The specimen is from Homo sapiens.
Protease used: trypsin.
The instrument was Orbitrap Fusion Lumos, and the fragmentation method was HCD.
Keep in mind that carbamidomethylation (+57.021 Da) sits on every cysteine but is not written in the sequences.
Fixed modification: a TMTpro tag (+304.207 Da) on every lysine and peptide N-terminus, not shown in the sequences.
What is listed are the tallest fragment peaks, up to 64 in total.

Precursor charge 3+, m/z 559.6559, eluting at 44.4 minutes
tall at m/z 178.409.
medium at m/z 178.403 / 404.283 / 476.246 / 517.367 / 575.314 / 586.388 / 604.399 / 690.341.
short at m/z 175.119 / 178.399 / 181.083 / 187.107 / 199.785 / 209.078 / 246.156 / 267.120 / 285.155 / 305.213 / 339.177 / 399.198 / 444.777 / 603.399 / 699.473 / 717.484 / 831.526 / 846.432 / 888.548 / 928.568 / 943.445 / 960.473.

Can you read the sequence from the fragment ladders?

In neutral form, the 3+ precursor at m/z 559.6559 has a mass of 1675.946 Da.

y series, C-terminal end first, starting from the mass of water plus a proton (19.018):
y1 175.119: +156.101 = R
y2 246.156: +71.037 = A
y4 476.246: +230.090 = a gap that fits E + T, or M + V (order open)
y5 575.314: +99.068 = V
y6 690.341: +115.027 = D
y(n) 846.432: +156.091 = a gap that fits R, or G + V (order open)
y(n) 960.473: +114.041 = N
Going from the last y ion to the whole peptide (MH+): 716.48 = a gap that this step does not resolve

The b series goes from the N-terminus, and its starting value is a proton (1.007):
b1 404.283: +403.276 = V with the terminal +304.21
b2 517.367: +113.084 = L/I
b3 604.399: +87.032 = S
b4 717.484: +113.085 = L/I
b5 831.526: +114.042 = N
b6 888.548: +57.022 = G

Across the two ladders, b 888.548 to the complement of y 690.341: 99.07 = V

Combined: VLSLNGVDV(230.090 Da)AR. These steps give only the mass of each gap. L is written for L/I.

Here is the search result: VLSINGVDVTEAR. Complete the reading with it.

230.090 Da is TE, whose residues add up to 230.090.
The peptide's calculated mass is 1675.943 Da.

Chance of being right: 99%
Peak annotations: {"175.119": "y1", "246.156": "y2", "476.246": "y4", "575.314": "y5", "690.341": "y6", "846.432": "y8", "960.473": "y9", "404.283": "b1", "517.367": "b2", "604.399": "b3", "717.484": "b4", "831.526": "b5", "888.548": "b6", "943.445": "y9-NH3", "586.388": "b3-H2O", "699.473": "b4-H2O", "285.155": "internal ING", "305.213": "cleaved tag"}